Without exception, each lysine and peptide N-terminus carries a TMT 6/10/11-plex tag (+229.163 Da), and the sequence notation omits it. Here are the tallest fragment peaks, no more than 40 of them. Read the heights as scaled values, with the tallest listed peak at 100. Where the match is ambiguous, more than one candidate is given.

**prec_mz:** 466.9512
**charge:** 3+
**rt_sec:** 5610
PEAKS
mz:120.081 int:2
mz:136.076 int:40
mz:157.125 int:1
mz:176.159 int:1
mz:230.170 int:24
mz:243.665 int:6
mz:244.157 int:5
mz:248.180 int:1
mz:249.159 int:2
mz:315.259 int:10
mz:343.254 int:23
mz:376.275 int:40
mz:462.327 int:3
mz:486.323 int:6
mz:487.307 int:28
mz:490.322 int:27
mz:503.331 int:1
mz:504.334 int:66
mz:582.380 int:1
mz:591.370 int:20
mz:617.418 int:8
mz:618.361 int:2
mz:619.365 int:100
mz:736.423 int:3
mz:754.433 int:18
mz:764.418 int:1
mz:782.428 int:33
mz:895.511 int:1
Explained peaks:
376.275	y1 +K
504.334	y2 +Q
617.418	y3 +I
343.254	b1 +I
490.322	b2 +F
619.365	b3 +E
782.428	b4 +Y
895.511	b5 +I
486.323	y2-H2O
487.307	y2-NH3
244.157	y2-NH3^2+
764.418	b4-H2O
315.259	a1
462.327	a2
591.370	a3
754.433	a4
120.081	Imm-F
136.076	Imm-Y
230.170	tag ion
Rank 1: IFEYIQK (99%)
Mods: only the fixed ones | Calculated monoisotopic mass: 1397.8324 Da | Precursor error: -0.5 ppm | Intensity explained: 96% | Bonds covered: 6 of 6 | Source protein: Cullin-associated NEDD8-dissociated protein 1 (Cand1, Q9VKY2) | Protein positions: 1227-1233 | Species: Drosophila melanogaster | Observed mass: 1397.832 Da | Residues whose order the peaks leave open: none

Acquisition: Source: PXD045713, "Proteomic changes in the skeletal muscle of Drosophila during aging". The biological source of the sample is Drosophila melanogaster. Experimental condition: run type: fraction series; strain: w1118; material: thorax (skeletal muscle), male; mixed conditions: age 1 week and 8 weeks; fraction: 10. Digestion was done with trypsin. Run on Orbitrap Fusion, fragmented with HCD.